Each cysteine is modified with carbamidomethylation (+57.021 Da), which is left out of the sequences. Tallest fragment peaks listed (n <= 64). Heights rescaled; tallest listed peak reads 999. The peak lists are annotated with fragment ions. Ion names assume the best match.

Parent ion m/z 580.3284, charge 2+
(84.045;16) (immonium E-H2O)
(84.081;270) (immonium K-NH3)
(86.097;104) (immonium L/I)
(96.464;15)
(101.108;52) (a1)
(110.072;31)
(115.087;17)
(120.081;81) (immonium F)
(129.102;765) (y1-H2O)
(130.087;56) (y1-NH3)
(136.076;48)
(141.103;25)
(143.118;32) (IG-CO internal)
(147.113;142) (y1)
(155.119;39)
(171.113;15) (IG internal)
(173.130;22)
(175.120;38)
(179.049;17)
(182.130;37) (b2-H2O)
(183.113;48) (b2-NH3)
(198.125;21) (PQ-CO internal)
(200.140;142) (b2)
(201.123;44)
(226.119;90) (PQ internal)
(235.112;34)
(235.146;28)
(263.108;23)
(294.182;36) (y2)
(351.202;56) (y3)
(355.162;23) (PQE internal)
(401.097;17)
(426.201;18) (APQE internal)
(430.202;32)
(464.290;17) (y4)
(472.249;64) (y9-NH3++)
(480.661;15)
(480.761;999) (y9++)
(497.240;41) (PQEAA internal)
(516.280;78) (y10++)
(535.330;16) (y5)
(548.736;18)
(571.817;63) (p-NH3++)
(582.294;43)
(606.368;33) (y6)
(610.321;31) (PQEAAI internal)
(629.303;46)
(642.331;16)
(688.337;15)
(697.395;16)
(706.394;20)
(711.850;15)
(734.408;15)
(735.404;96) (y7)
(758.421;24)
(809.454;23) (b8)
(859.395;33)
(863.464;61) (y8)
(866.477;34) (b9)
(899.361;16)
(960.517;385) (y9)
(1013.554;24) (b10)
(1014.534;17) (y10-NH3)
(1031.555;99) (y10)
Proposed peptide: KAPQEAAIGFK (0.99)
Molecular formula: C53H86N14O15
Precursor error: +2.2 ppm
Explained intensity: 85%
Bonds covered: 10 of 10
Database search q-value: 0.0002
From protein: Rpn-3 (WBGene00281597, A0A2A6CCR6)
Position in protein: 364-374
Protein's organism: Pristionchus pacificus
Neutral mass: 1158.642 Da
Stretches of unproven order: none

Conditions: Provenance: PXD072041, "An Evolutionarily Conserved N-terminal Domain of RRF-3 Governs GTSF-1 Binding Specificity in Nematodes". Species in the dataset: Caenorhabditis briggsae and Pristionchus pacificus. Experimental condition: material: whole animals (gravid adults); genotype: wild type; treatment: IgG control (rabbit IgG); time: adult; extract: immunoprecipitation. Digestion protease: trypsin. The instrument was Q Exactive Plus, and the fragmentation method was HCD.